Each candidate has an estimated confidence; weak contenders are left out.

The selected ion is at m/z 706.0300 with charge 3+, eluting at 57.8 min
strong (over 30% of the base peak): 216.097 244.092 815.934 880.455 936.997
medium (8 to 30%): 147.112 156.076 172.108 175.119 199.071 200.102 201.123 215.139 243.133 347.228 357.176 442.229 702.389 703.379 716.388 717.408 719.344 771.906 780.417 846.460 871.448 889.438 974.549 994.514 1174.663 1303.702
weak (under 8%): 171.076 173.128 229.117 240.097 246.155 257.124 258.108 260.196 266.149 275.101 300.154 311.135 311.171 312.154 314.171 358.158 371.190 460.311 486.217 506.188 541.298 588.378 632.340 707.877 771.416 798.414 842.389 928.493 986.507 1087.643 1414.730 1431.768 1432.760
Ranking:
#1 [+57.0215]-ADLEAQQESLKEEQLSLK (prob. 75%)
#2 AD[+57.0215]LEAQQESLKEEQLSLK (prob. 10%)
Precursor neutral mass: 2115.068 Da
Fragment matches for the first candidate: 147.112 (y1) | 172.108 (int(AQ-CO)) | 173.128 (int(SL-CO)) | 200.102 (int(AQ)) | 201.123 (int(SL)) | 215.139 (int(LE-CO)) | 216.097 (a2) | 229.117 (int(DL)) | 240.097 (int(QE-H2O)) | 243.133 (int(LE)) | 244.092 (b2) | 257.124 (int(QQ)) | 258.108 (int(QE)) | 260.196 (y2) | 314.171 (int(LEA)) | 347.228 (y3) | 357.176 (b3) | 358.158 (int(DLE)) | 371.190 (int(EQL)) | 442.229 (int(LEAQ)) | 460.311 (y4) | 486.217 (b4) | 707.877 (y12-NH3^2) | 716.388 (y12^2) | 717.408 (y6) | 771.416 (y13-H2O^2) | 771.906 (y13-NH3^2) | 780.417 (y13^2) | 815.934 (y14^2) | 846.460 (y7) | 871.448 (y15-H2O^2) | 880.455 (y15^2) | 928.493 (y16-NH3^2) | 936.997 (y16^2) | 974.549 (y8) | 994.514 (y17^2) | 1087.643 (y9) | 1174.663 (y10) | 1303.702 (y11) | 1414.730 (y12-NH3) | 1431.768 (y12) | 1432.760 (y12 13C)

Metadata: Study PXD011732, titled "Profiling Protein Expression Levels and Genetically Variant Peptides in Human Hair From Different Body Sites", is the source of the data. The sample comes from Homo sapiens. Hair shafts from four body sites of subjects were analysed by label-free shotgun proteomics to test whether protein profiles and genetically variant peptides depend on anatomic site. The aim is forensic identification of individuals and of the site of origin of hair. Digested with trypsin. The instrument was Q Exactive, and the fragmentation method was HCD.